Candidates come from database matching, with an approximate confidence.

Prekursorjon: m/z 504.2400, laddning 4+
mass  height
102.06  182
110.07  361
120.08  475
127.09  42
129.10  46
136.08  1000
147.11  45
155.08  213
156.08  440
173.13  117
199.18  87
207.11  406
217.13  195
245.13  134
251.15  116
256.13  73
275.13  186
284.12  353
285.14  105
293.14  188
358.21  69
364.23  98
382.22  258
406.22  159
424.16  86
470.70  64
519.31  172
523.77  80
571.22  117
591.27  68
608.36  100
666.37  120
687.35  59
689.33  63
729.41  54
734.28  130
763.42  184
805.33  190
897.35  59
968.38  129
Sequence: AYFHNGDYPGEPFILHH (prob. 99%)
PTMs: none; Molecular formula: C96H124N24O25; Calculated mass: 2012.9169 Da; Intensity explained: 86%; Bonds covered: 8 of 16; Species: Homo sapiens
Labelled peaks: immonium E = 102.06; immonium H = 110.07; immonium F = 120.08; int PG-CO = 127.09; y3^3 = 136.08; int PG = 155.08; y1 = 156.08; a2 = 207.11; int PF-CO = 217.13; int PF = 245.13; int LH = 251.15; y2-H2O = 275.13; int PGE = 284.12; int FH = 285.14; y2 = 293.14; int PFI = 358.21; int ILH = 364.23; y6^2 = 382.22; y3 = 406.22; int HNGD = 424.16; y4 = 519.31; y9^2 = 523.77; int PFILH = 608.36; y5 = 666.37; y6 = 763.42; b7 = 805.33; b8 = 968.38

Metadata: The sample material stems from Homo sapiens. Conditions of this sample: material: formalin-fixed paraffin-embedded tumor tissue; clinical group: diffuse large B-cell lymphoma; mixed: patient tumor and super-SILAC cell line standard; extract: tryptic peptides, strong anion exchange fractionation. MS2 fragmentation method: HCD.